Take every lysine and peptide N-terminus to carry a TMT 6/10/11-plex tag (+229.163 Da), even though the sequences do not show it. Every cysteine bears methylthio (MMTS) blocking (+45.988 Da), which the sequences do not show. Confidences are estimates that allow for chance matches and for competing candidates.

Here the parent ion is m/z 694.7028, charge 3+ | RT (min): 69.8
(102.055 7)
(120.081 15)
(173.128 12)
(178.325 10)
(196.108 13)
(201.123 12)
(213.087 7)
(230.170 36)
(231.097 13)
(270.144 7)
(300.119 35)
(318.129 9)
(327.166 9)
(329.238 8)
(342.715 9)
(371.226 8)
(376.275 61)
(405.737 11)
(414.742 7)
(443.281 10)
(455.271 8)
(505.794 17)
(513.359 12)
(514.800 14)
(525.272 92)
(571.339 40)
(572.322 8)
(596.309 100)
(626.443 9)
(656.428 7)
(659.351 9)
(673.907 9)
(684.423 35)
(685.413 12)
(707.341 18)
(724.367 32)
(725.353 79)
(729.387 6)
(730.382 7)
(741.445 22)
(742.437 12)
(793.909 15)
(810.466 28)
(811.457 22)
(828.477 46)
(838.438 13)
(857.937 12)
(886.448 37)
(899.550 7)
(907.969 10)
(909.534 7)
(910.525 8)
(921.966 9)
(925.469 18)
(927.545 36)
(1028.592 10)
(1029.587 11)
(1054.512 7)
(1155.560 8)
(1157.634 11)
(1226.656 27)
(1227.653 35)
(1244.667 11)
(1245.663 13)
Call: VNQIGSVTESLQ[Deamidated]ACK (tentative, 50%) or VNQIGSVTESIQ[Deamidated]ACK (tentative, 50%)
Labelled peaks under the best match: 376.28 y1 +K; 525.27 y2 +C; 596.31 y3 +A; 725.35 y4 +Q[Deamidated]; 838.44 y5 +L; 925.47 y6 +S; 1054.51 y7 +E; 1155.56 y8 +T; 329.24 b1 +V; 443.28 b2 +N; 571.34 b3 +Q; 684.42 b4 +I; 741.45 b5 +G; 828.48 b6 +S; 927.55 b7 +V; 1028.59 b8 +T; 1157.63 b9 +E; 1244.67 b10 +S; 707.34 y4-H2O; 810.47 b6-H2O; 811.46 b6-NH3; 909.53 b7-H2O; 910.53 b7-NH3; 1226.66 b10-H2O; 656.43 a4; 899.55 a7; 173.13 int. VT-CO; 201.12 int. VT; 213.09 int. TE-H2O; 231.10 int. TE; 300.12 int. TES-H2O; 318.13 int. TES; 102.06 imm(E); 230.17 whole tag; 1029.59 b8+i; 1227.65 b10-H2O+i; 1245.66 b10+i

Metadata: Source organism: Mus musculus. Experimental condition: strain: C57BL/6J; material: quadriceps muscle; extract: TiO2 phosphopeptide enrichment (acetyl-lysine flow-through); sex: female; mixed groups: young, aged, aged + Corylin, pooled reference. The enzyme used for digestion was trypsin. Analysis was carried out on Orbitrap Fusion Lumos.